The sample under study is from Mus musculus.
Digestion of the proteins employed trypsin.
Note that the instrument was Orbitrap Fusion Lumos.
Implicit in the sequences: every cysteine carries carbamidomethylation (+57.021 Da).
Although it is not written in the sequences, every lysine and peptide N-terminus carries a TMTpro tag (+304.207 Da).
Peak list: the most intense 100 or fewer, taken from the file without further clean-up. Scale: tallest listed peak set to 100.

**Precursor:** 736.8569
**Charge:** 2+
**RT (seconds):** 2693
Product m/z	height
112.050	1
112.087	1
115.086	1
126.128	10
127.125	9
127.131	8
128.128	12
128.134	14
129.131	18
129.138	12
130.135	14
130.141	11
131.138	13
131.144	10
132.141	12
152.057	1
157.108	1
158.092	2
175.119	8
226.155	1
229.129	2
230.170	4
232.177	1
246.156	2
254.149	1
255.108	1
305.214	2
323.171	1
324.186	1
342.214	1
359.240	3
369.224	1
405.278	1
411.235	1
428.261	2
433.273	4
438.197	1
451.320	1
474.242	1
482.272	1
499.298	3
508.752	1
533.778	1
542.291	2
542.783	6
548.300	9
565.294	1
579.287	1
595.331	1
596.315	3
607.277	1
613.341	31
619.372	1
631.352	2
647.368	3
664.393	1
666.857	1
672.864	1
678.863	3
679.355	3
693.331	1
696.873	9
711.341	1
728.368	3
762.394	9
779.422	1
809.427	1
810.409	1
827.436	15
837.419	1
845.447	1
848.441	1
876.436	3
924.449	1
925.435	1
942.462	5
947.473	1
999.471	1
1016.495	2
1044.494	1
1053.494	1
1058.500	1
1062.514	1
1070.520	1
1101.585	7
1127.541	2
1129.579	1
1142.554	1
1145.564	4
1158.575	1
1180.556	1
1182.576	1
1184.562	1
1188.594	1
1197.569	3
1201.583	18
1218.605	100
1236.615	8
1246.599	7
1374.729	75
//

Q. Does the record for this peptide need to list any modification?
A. Yes. Modification entry: phosphorylation on S7.

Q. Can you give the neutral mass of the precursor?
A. It comes to 1471.699 Da, via (m/z − 1.00728) × 2.

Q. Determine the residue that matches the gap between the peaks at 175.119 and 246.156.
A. Gap: 71.037 | Match: alanine (A) | Residue mass: 71.037

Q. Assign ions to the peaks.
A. 175.12 y1, 246.16 y2, 359.24 y3, 433.27 b1, 548.30 b2, 647.37 b3, 762.39 b4, 876.44 b5, 947.47 b6, 157.11 y1-H2O, 158.09 y1-NH3, 229.13 y2-NH3, 342.21 y3-NH3, 428.26 y4-H3PO4, 499.30 y5-H3PO4, 613.34 y6-H3PO4, 728.37 y7-H3PO4, 827.44 y8-H3PO4, 942.46 y9-H3PO4, 1016.50 b7-H3PO4, 1129.58 b8-H3PO4, 405.28 a1, 619.37 a3, 848.44 a5, 112.09 R-NH3 immonium, 305.21 cleaved tag, 126.13 reporter ion, 127.13 reporter ion, 127.13 reporter ion, 128.13 reporter ion, 128.13 reporter ion, 129.13 reporter ion, 129.14 reporter ion, 130.14 reporter ion, 130.14 reporter ion, 131.14 reporter ion, 131.14 reporter ion, 132.14 reporter ion

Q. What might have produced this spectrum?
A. QDVDNAS[Phospho]LAR (99%)

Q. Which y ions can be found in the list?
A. y1, y2 and y3.

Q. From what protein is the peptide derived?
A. Vimentin (Vim, P20152), residues 208 to 217.

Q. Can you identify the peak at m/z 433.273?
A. Assignment for m/z 433.273: b1, i.e. the first residue (Q), charge 1+.

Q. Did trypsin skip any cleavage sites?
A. There are none.